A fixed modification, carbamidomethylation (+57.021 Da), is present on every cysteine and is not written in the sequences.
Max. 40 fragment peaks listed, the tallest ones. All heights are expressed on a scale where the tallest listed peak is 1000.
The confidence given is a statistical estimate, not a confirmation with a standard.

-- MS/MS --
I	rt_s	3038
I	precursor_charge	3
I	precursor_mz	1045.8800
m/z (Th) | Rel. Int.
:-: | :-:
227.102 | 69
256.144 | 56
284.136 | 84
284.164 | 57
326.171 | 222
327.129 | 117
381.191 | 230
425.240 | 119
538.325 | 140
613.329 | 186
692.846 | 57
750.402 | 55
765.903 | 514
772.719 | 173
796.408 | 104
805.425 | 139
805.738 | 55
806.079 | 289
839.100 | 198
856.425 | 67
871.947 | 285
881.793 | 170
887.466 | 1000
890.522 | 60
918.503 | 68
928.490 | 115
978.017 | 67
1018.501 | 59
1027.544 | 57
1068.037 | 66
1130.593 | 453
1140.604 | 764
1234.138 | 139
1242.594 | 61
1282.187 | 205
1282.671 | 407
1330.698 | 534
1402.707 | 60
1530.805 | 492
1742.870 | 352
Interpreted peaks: 1530.805 (y13) | 765.903 (y13^2) | 1742.870 (y15) | 871.947 (y15^2) | 928.490 (y16^2) | 978.017 (y17^2) | 1027.544 (y18^2) | 1140.604 (y20^2) | 1282.187 (y22^2) | 1330.698 (y23^2) | 856.425 (b8) | 284.164 (b3-H2O) | 227.102 (internal-PE) | 326.171 (internal-PEV) | 381.191 (internal-PPW) | 425.240 (internal-PEVV) | 538.325 (internal-PEVVL)
Hits: {"TSLSSPPWPEVVLPDPVEETRHHAEVVK": "90%"}
Modifications: none; Molecular formula: C141H219N37O44; Precursor error: +4.6 ppm; Bonds covered: 8 of 27; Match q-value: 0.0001; Source protein: Large ribosomal subunit protein bL21m (MRPL21, Q7Z2W9); Residues whose order the peaks leave open: T1-S5, P7-W8, P9-E10, P14-D15, P16-K28

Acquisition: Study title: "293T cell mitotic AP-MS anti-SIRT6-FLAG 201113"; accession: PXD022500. This one is from Homo sapiens. Sample conditions: strain: HEK293T; material: cells; treatment: paclitaxel (mitotic arrest); time: mitosis; medium: DMEM with 10% fetal bovine serum; extract: anti-FLAG immunoprecipitation, in-gel digest. The protein sample was treated with trypsin for digestion. The mass spectrometer used was Q Exactive HF, with HCD as the fragmentation method.